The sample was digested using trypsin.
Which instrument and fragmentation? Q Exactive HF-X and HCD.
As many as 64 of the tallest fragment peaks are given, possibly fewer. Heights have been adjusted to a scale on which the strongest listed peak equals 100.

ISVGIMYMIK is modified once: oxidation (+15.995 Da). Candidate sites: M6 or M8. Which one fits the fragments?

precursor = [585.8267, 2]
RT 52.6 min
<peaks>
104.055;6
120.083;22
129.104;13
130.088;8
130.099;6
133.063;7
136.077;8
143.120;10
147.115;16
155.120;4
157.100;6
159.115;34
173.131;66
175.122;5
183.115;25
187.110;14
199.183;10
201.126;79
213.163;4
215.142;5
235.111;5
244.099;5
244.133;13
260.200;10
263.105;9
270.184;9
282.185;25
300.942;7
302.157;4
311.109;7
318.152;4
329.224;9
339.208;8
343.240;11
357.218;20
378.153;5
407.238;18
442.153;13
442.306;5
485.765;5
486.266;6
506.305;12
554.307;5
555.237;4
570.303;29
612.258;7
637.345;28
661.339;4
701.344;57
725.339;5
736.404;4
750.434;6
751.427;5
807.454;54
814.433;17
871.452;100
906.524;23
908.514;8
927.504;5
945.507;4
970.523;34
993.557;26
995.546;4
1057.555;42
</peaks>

The signal assigned to y3 at 407.238 and y4 at 570.303 is compatible with M8 and not with M6. It is on M8, making the peptide ISVGIMYM(ox)IK.

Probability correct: 0.99
Marked peaks:
104.055 → immonium M
129.104 → y1-H2O
130.088 → y1-NH3
136.077 → immonium Y
147.115 → y1
157.100 → internal VG
159.115 → internal SV-CO
173.131 → a2
183.115 → b2-H2O
187.110 → internal SV
201.126 → b2
244.133 → internal SVG
260.200 → y2
270.184 → internal VGI
282.185 → b3-H2O
302.157 → internal GIM
311.109 → internal YM(ox)
329.224 → a4
339.208 → b4-H2O
343.240 → y3-CH4SO
357.218 → b4
407.238 → y3
442.153 → internal MYM(ox)
485.765 → y8++
486.266 → y8++ M+1
506.305 → y4-CH4SO
555.237 → internal IMYM(ox)
570.303 → y4
637.345 → y5-CH4SO
701.344 → y5
750.434 → y6-CH4SO
807.454 → y7-CH4SO
814.433 → y6
871.452 → y7
906.524 → y8-CH4SO
970.523 → y8
993.557 → y9-CH4SO
1057.555 → y9